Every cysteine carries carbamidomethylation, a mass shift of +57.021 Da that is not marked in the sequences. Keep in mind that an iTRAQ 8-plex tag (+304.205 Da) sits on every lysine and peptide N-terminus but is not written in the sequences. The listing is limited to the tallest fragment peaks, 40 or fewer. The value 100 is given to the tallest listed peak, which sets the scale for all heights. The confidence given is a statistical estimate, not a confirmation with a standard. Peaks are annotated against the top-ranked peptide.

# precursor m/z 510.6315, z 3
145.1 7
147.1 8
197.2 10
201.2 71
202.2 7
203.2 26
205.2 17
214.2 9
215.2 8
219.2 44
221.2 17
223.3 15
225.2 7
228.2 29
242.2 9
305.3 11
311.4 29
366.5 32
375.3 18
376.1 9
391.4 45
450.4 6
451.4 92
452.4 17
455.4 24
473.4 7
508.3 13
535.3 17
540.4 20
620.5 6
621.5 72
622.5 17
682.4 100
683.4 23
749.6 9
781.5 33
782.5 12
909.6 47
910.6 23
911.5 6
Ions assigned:
311.4,y3++
375.3,y4++
391.4,b4++
451.4,y1
452.4,y1 iso1
455.4,b5++
508.3,y2
535.3,b2
540.4,b7++
621.5,y3
622.5,y3 iso1
682.4,b3
683.4,b3 iso1
749.6,y4
781.5,b4
782.5,b4 iso1
909.6,b5
910.6,b5 iso1
Call: DDFVQIGK
Probability: 99%
PTMs: only the fixed ones; Monoisotopic mass: 1528.8711 Da; Explained intensity: 63%; Bonds covered: 6 of 7

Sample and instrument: Source species: Rattus rattus. Experimental condition: material: INS-1E insulinoma cells; strain: INS-1E. For digestion, trypsin was used. Fragmentation by CID; spectra measured on LTQ Orbitrap Velos. Fragment masses are of low resolution, good to about 0.5 m/z.